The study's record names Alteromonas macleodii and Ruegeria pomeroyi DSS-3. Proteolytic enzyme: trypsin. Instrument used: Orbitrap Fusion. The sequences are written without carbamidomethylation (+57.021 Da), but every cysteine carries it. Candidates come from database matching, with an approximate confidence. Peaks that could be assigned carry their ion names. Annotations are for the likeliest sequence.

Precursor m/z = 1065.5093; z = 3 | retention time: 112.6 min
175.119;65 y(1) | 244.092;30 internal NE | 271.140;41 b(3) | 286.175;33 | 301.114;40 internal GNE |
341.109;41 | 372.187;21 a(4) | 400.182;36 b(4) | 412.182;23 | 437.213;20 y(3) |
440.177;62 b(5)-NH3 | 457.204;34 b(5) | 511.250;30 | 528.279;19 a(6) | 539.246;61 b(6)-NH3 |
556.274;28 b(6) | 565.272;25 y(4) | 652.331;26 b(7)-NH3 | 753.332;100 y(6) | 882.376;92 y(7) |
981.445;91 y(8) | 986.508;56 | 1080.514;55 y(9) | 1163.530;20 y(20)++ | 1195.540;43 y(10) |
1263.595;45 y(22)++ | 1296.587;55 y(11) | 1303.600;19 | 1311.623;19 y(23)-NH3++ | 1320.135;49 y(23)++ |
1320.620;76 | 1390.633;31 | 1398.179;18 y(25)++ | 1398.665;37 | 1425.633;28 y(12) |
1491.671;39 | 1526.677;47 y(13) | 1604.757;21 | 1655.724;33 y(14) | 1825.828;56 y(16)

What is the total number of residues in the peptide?
It has 29 residues.

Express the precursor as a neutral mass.
A neutral mass of 3193.506 Da follows from (m/z − 1.00728) × 3.

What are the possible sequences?
VGNEGVITVEENKGLETETDVVEGMQFDR
Confidence in the match: 99%
Alternative assignments: none

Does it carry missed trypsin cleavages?
It contains 1, located after K13.

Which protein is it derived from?
Chaperonin GroEL (groEL, Q5LV15, Ruegeria pomeroyi), residues 169 to 197.

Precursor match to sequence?
The theoretical m/z is 1065.5101, which gives an error of -0.8 ppm.